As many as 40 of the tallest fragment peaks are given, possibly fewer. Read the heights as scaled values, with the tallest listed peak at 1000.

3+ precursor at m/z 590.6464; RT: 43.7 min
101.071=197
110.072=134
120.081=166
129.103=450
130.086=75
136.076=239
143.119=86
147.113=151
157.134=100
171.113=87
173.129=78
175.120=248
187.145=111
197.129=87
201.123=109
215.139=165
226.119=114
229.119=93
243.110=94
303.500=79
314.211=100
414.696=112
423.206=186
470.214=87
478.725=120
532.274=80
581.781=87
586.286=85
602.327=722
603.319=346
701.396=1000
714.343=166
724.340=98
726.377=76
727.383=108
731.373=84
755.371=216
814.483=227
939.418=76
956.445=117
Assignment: DNKDLQNQIVGLQER
Conf.: almost certain, 99%
Modified residues: none | Elemental formula: C73H124N24O27 | Matched intensity: 52% | Cleavages seen: 7 of 14 | Neutral mass: 1768.917 Da | Stretches of unproven order: D1-L5, G11-E14
What each peak is:
y6	701.396
y5	602.327
y1	175.120
y7	814.483
Imm-Q	101.071
b6	714.343
b8²⁺	478.725
b8	956.445
b7²⁺	414.696
internal-DL-CO	201.123
internal-QN	243.110
internal-DL	229.119
internal-GL	171.113
b8-NH3²⁺	470.214
internal-GL-CO	143.119
b5	586.286
b8-NH3	939.418

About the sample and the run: Origin (species): Cohnella sp. A xanthan-degrading Cohnella sp. isolate from spoiled food thickener was grown on LB, glucose mineral medium or xanthan mineral medium. Culture supernatant secretomes (three biological replicates per medium) were compared by label-free proteomics to find xanthan-induced enzymes, leading to the xanthanase CspXan9 and its novel CBM66 xanthan-binding module. The sample: strain: 56 VKM B-36720; genome: JAZDQE000000000; material: culture supernatant (secretome); extract: in-gel tryptic digest. Proteolysis was carried out with trypsin. Instrument: Q Exactive HF, HCD.